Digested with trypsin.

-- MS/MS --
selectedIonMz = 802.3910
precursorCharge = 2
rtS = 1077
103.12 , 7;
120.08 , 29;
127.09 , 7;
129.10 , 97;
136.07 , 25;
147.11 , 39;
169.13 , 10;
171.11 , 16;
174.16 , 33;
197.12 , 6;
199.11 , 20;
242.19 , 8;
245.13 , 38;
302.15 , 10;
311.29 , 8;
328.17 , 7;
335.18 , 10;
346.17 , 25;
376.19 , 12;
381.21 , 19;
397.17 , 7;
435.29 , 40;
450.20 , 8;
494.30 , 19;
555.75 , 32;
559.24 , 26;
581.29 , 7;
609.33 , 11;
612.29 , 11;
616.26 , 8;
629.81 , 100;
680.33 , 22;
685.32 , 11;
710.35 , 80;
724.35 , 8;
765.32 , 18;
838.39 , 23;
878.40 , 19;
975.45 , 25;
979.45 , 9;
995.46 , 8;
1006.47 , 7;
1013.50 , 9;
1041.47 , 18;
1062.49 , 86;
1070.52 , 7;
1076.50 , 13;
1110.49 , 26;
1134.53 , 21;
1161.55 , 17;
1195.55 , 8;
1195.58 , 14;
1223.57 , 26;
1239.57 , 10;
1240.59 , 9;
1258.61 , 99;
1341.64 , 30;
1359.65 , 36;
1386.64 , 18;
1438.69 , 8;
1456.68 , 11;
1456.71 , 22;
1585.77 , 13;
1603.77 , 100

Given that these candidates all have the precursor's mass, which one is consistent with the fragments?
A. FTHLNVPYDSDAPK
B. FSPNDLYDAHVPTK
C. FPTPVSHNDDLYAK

Best fit: C

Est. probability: 0.99
Marked peaks: 147.11 y1; 381.21 y3; 494.30 y4; 609.33 y5; 724.35 y6; 838.39 y7; 975.45 y8; 1062.49 y9; 1161.55 y10; 581.29 y10++; 1258.61 y11; 629.81 y11++; 1359.65 y12; 680.33 y12++; 1456.71 y13; 245.13 b2; 346.17 b3; 995.46 b9; 1110.49 b10; 555.75 b10++; 1223.57 b11; 612.29 b11++; 1386.64 b12; 129.10 y1-H2O; 1240.59 y11-H2O; 1341.64 y12-H2O; 1438.69 y13-H2O; 1195.58 a11; 1603.77 p; 199.11 int PT; 120.08 immonium F; 136.07 immonium Y